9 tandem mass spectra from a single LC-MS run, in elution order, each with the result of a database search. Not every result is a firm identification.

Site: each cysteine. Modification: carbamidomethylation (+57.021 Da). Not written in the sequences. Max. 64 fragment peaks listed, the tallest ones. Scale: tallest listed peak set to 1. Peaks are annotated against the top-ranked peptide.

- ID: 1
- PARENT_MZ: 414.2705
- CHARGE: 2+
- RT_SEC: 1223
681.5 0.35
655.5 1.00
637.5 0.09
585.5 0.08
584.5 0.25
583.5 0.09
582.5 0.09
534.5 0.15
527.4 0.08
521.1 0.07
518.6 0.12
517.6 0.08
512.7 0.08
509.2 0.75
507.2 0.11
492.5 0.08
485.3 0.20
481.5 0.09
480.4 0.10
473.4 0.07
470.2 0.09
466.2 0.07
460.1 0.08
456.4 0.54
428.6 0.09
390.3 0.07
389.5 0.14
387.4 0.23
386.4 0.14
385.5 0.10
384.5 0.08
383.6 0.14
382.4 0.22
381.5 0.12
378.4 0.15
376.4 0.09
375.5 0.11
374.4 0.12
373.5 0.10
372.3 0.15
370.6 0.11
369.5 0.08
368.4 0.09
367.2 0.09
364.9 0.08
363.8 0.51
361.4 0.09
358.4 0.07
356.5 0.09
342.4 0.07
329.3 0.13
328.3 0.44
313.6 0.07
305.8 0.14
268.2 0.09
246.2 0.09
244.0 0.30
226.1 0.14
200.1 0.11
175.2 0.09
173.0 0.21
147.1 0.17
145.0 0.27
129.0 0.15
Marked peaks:
147.1	y1 +K
372.3	y3 +KP
485.3	y4 +I
456.4	b4
681.5	b6 +KP
226.1	b2-H2O or y2-H2O
244.0	b2 or y2
584.5	y5 or b5
Putative peptide: KDVIKPK, probability 0.70; other, probability 0.30

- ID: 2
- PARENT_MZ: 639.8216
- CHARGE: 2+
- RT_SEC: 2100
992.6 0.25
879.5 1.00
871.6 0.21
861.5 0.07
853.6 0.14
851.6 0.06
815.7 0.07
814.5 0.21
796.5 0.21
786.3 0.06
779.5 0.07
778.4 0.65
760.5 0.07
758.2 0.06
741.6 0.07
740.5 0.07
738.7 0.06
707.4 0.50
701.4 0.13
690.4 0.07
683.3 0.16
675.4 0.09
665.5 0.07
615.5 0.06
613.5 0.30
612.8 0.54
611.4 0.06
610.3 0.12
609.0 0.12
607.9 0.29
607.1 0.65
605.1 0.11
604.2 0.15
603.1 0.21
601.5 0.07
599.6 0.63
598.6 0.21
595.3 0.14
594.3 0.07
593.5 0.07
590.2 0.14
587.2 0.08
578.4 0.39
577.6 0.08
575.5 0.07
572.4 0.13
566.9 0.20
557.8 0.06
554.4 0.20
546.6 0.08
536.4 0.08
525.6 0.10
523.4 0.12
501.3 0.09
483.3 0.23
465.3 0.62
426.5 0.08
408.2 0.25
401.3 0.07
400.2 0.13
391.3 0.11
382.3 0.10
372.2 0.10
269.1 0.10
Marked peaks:
408.2	y3 +NM(ox)K
465.3	y4 +G
578.4	y5 +I
707.4	y6 +E
778.4	y7 +A
879.5	y8 +T
992.6	y9 +L
400.2	b5
501.3	b6 +T
572.4	b7 +A
701.4	b8 +E
814.5	b9 +I
871.6	b10 +G
391.3	y3-NH3
690.4	y6-NH3
760.5	y7-H2O
861.5	y8-H2O
269.1	b4-H2O
382.3	b5-H2O
483.3	b6-H2O
554.4	b7-H2O
796.5	b9-H2O
853.6	b10-H2O
372.2	a5
779.5	y7 M+1
Putative peptide: AGSALTAEIGNM(ox)K, probability 0.99
Elemental formula: C52H91N15O20S
Monoisotopic mass: 1277.6286 Da
Mass error: +0.1 ppm
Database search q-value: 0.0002

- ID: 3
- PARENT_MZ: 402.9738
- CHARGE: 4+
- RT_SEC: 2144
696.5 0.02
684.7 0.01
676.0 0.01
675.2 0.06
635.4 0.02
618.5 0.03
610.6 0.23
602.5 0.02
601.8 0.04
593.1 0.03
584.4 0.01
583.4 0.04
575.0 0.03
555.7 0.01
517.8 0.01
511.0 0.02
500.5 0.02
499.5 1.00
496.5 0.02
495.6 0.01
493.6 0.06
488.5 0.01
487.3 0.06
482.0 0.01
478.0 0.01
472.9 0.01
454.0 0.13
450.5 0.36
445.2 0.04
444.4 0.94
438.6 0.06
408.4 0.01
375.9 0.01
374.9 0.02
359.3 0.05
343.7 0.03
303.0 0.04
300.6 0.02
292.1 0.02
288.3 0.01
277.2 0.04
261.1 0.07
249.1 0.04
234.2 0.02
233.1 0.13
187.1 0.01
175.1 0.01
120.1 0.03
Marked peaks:
444.4	y3 +RLR
233.1	b4^2+
454.0	b9^2+
583.4	b11^2+ +QM
277.2	b2-H2O
Putative peptide: MYAVAVITGQMRLR, probability 0.95
Elemental formula: C70H121N21O18S2
Monoisotopic mass: 1607.8640 Da
Mass error: +1.3 ppm
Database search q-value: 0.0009
Source protein: Prostaglandin E synthase (Ptges, Q9JM51)

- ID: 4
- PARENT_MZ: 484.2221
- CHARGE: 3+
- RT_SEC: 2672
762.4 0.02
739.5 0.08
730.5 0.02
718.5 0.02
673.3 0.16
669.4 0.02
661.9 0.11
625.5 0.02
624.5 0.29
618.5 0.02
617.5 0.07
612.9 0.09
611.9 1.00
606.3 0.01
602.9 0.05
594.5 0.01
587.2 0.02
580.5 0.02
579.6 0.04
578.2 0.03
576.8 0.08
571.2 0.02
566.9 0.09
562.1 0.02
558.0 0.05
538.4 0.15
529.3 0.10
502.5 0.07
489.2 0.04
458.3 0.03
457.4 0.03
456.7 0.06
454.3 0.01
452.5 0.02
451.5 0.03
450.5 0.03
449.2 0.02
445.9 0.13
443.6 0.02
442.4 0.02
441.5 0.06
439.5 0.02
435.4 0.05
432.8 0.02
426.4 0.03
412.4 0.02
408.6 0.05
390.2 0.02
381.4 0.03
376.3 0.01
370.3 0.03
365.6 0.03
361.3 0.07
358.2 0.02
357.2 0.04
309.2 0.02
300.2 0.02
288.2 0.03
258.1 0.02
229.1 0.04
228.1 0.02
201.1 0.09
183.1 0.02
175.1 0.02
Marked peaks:
617.5	y5
538.4	y9^2+
611.9	y10^2+ +M(ox)
445.9	y11^3+ +L
229.1	b2 +DL
361.3	b6^2+
529.3	y9-H2O^2+
201.1	a2
618.5	y5 M+1
Putative peptide: DLM(ox)ESELFGHEK, probability 0.90
Elemental formula: C62H95N15O23S
Monoisotopic mass: 1449.6446 Da
Mass error: -0.1 ppm
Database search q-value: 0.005

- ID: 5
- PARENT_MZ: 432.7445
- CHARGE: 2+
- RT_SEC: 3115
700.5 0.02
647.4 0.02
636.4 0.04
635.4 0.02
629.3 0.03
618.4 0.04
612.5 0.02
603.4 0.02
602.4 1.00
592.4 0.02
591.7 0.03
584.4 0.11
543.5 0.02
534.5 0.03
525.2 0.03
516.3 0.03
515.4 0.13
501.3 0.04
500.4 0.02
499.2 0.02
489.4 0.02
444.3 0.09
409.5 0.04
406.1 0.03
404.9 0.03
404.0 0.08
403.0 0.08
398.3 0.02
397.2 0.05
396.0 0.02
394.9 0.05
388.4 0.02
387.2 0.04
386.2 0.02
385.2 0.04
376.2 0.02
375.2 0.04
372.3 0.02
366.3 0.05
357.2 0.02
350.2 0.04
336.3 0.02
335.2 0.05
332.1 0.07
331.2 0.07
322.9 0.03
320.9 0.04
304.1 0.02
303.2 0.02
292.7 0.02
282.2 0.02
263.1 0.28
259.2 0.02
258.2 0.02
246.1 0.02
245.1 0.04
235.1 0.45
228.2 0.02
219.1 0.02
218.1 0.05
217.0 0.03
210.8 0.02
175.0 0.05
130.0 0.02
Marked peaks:
218.1	y2 +AK
331.2	y3 +I
444.3	y4 +I
515.4	y5 +A
602.4	y6 +S
263.1	b2 +DF
350.2	b3 +S
647.4	b6 +AII
584.4	y6-H2O
245.1	b2-H2O
629.3	b6-H2O
700.5	b7-H2O
235.1	a2
603.4	y6 M+1
Putative peptide: DFSAIIAK, probability 0.99
Elemental formula: C40H65N9O12
Monoisotopic mass: 863.4753 Da
Mass error: -0.9 ppm
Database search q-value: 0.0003

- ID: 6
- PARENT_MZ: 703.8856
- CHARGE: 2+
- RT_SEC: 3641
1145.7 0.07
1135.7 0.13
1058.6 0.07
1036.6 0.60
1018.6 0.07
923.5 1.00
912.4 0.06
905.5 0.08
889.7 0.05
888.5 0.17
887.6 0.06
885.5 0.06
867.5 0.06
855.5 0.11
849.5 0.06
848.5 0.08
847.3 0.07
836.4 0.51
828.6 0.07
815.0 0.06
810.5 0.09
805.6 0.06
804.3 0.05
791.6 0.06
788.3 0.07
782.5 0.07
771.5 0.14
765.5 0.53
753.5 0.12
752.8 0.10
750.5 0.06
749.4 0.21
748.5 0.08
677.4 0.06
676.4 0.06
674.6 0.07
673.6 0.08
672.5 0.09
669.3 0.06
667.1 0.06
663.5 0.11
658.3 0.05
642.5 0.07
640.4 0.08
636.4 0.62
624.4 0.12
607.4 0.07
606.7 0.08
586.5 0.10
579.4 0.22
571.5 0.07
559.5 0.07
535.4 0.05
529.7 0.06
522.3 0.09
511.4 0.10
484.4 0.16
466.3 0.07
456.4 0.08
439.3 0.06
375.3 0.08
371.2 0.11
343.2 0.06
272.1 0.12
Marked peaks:
375.3	y3 +LSR
522.3	y4 +F
579.4	y5 +G
636.4	y6 +G
765.5	y7 +E
836.4	y8 +A
923.5	y9 +S
1036.6	y10 +L
1135.7	y11 +V
272.1	b3 +TGL
371.2	b4 +V
484.4	b5 +L
571.5	b6 +S
642.5	b7 +A
771.5	b8 +E
828.6	b9 +G
885.5	b10 +G
1145.7	b12 +FL
748.5	y7-NH3
905.5	y9-H2O
1018.6	y10-H2O
466.3	b5-H2O
624.4	b7-H2O
753.5	b8-H2O
810.5	b9-H2O
867.5	b10-H2O
343.2	a4
456.4	a5
Putative peptide: TGLVLSAEGGFLSR, probability 0.99
Elemental formula: C62H103N17O20
Monoisotopic mass: 1405.7565 Da
Mass error: +0.1 ppm
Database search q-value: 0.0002

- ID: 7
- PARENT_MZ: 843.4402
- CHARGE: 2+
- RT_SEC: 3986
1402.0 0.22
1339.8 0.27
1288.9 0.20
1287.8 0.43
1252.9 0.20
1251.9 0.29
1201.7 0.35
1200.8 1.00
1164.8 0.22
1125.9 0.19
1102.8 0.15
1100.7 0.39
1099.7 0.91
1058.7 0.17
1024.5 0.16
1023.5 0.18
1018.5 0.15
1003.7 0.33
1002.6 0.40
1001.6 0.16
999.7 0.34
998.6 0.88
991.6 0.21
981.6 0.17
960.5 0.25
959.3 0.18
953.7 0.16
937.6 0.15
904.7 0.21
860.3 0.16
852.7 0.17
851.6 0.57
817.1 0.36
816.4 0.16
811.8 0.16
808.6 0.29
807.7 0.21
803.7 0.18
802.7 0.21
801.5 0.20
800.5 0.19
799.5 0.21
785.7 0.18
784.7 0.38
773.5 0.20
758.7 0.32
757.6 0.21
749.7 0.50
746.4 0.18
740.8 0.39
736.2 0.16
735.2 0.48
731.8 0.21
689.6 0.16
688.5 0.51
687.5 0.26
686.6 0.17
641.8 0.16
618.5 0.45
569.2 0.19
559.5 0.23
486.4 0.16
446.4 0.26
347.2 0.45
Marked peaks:
347.2	y3 +LSK
446.4	y4 +V
559.5	y5 +L
688.5	y6 +E
851.6	y7 +Y
998.6	y8 +F
1099.7	y9 +T
1200.8	y10 +T
1287.8	y11 +S
1402.0	y12 +N
758.7	y13^2+ +N
486.4	b5
1339.8	b12
569.2	b6-H2O
981.6	b9-NH3 or y8-NH3
689.6	y6 M+1
852.7	y7 M+1
999.7	y8 M+1
1100.7	y9 M+1
1201.7	y10 M+1
1288.9	y11 M+1
Putative peptide: GINNSTTFYELVLSK, probability 0.99
Elemental formula: C76H120N18O25
Monoisotopic mass: 1684.8672 Da
Mass error: -0.8 ppm
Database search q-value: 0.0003

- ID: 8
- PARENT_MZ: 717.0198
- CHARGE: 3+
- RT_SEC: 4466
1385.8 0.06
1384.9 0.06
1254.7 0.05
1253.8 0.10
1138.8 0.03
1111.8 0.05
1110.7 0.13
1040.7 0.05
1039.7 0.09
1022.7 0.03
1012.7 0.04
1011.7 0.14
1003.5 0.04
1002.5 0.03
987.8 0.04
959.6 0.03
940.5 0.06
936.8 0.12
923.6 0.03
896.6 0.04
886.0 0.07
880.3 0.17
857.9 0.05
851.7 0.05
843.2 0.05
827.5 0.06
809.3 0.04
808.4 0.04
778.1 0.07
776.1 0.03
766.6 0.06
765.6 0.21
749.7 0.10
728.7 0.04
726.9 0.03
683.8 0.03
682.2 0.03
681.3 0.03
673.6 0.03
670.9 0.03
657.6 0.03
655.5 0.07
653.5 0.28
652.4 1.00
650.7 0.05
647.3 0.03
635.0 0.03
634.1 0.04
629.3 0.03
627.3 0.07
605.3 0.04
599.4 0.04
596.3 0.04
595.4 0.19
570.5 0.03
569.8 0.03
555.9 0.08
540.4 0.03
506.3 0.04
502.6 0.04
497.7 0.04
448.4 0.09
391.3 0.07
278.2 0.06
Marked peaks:
391.3	y3 +IMK
448.4	y4 +G
595.4	y5 +F
652.4	y6 +G
765.6	y7 +L
896.6	y8 +M
1011.7	y9 +D
506.3	y9^2+
1110.7	y10 +V
555.9	y10^2+
776.1	y14^2+
886.0	y16^2+ +GY
959.6	y17^2+ +F
599.4	b6
827.5	b8 +NN
940.5	b9 +L
1039.7	b10 +V
1253.8	b12 +VD
1384.9	b13 +M
749.7	b14^2+ +L
778.1	b15^2+ +G
851.7	b16^2+ +F
880.3	b17^2+ +G
936.8	b18^2+ +I
596.3	y5 M+1
653.5	y6 M+1
766.6	y7 M+1
1012.7	y9 M+1
1040.7	b10 M+1
1111.8	y10 M+1
1254.7	b12 M+1
Putative peptide: GSSFGYNNLVVDMLGFGIMK, probability 0.99
Elemental formula: C97H149N23O28S2
Monoisotopic mass: 2148.0384 Da
Mass error: -0.4 ppm
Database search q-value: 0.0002

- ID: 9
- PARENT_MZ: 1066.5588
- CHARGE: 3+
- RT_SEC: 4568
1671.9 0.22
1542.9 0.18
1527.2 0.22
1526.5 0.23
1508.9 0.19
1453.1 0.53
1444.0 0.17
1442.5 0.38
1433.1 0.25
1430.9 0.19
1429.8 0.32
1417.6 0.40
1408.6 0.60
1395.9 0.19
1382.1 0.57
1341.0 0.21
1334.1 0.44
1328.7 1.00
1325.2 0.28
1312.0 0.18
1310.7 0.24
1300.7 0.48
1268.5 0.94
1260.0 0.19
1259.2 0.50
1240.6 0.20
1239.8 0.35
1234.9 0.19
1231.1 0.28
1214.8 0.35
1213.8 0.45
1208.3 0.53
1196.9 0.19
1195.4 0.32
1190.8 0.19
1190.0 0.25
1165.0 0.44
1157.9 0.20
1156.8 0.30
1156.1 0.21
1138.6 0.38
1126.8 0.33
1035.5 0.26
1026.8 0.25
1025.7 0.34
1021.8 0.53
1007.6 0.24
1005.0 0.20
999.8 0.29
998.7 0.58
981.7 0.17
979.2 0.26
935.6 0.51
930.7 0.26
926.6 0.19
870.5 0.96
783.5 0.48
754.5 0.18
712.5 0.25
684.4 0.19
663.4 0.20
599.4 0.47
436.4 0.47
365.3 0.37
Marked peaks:
365.3	y3 +AFK
436.4	y4 +A
599.4	y5 +Y
712.5	y6 +L
783.5	y7 +A
870.5	y8 +S
998.7	y9 +Q
1213.8	y11 +SQ
1328.7	y12 +D
1429.8	y13 +T
1542.9	y14 +L
1671.9	y15 +E
1334.1	y25^2+
935.6	b18^2+
1165.0	b22^2+
1208.3	b23^2+ +S
1382.1	b26^2+ +ALY
1417.6	b27^2+ +A
1453.1	b28^2+ +A
1526.5	b29^2+ +F
981.7	y9-NH3
1310.7	y12-H2O
1395.9	b14-H2O
1508.9	b15-H2O
926.6	b18-H2O^2+
1234.9	b24-H2O^2+
1444.0	b28-H2O^2+
1126.8	y21^2+ or y10
999.8	y9 M+1
1214.8	y11 M+1
1430.9	y13 M+1
Putative peptide: TTLSEM(ox)GPLLIGALLELTDSQQSALYAAFK, probability 0.98
Elemental formula: C143H233N33O47S
Monoisotopic mass: 3196.6577 Da
Mass error: -1.0 ppm
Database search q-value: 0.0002

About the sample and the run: For digestion, trypsin was used. The fragment scans are low resolution (about ±0.5 m/z).